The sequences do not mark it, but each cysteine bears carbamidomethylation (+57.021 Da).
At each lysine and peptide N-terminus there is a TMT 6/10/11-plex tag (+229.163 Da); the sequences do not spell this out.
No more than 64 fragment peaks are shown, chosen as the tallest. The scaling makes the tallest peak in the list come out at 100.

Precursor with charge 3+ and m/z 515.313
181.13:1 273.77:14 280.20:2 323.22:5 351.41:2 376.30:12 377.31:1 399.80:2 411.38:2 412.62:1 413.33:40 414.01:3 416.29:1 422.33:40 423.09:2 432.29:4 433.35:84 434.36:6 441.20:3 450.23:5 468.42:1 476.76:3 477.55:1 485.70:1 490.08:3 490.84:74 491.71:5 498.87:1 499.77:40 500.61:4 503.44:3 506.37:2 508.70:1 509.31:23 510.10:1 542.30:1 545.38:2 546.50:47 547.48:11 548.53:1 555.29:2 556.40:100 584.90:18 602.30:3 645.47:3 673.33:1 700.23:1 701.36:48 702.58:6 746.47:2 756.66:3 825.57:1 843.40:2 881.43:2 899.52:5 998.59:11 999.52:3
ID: GEWVPTVIGK
Probability: 0.99
Elemental formula: C67[13C]8H120N14[15N]2O18
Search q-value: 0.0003
Observed mass: 1542.917 Da
Residues whose order the peaks leave open: G1-W3, P5-T6
Fragment assignments:
273.77: y(3)++
323.22: y(4)++
376.30: y(1)
377.31: y(1) M+1
413.33: y(6)-H2O++
422.33: y(6)++
433.35: y(2)
434.36: y(2) M+1
441.20: b(6)-H2O++
450.23: b(6)++
490.84: b(7)-H2O++
499.77: b(7)++
509.31: parent-H2O+++
546.50: y(3)
547.48: y(3) M+1
556.40: b(8)++
584.90: b(9)++
602.30: b(3)
645.47: y(4)
701.36: b(4)
899.52: b(6)
998.59: b(7)
999.52: b(7) M+1

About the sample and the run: The sample originates from Paratrimastix pyriformis. The sample: material: cells; tmt channels: differential centrifugation subcellular fractions (LOPIT). The protease here was trypsin. The instrument was Orbitrap Fusion, and the fragmentation method was CID. Fragment masses are of low resolution, good to about 0.5 m/z.